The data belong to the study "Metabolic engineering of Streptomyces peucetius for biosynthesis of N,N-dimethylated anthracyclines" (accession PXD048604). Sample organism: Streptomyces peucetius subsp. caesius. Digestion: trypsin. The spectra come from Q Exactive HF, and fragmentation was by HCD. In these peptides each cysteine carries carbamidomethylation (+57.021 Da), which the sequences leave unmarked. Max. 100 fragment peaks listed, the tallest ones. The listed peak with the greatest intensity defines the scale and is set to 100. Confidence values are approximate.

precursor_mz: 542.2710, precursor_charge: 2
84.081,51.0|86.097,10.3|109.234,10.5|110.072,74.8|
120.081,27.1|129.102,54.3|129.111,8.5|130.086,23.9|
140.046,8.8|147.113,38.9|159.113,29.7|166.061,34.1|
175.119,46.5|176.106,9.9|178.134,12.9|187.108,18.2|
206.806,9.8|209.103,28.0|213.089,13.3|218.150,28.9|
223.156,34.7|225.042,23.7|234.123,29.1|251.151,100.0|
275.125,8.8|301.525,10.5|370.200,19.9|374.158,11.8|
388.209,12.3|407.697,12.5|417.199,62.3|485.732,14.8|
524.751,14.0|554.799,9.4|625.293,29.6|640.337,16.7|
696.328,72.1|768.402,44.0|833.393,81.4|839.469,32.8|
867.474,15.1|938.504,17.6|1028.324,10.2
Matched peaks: 175.119 -> y1, 625.293 -> y5, 696.328 -> y6, 833.393 -> y7, 417.199 -> y7++, 485.732 -> y8++, 251.151 -> b2, 388.209 -> b3, 370.200 -> b3-H2O, 223.156 -> a2, 209.103 -> internal-HA, 275.125 -> internal-HH, 86.097 -> L/I immonium, 110.072 -> H immonium, 120.081 -> F immonium
Best match: LHHASFTDR
Posterior probability: 0.99
Modifications: none
Elemental formula: C47H70N16O14
Mass error: +1.6 ppm
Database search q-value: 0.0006
Protein match: NAD kinase (nadK, A0ABY6I672)
Observed mass: 1082.527 Da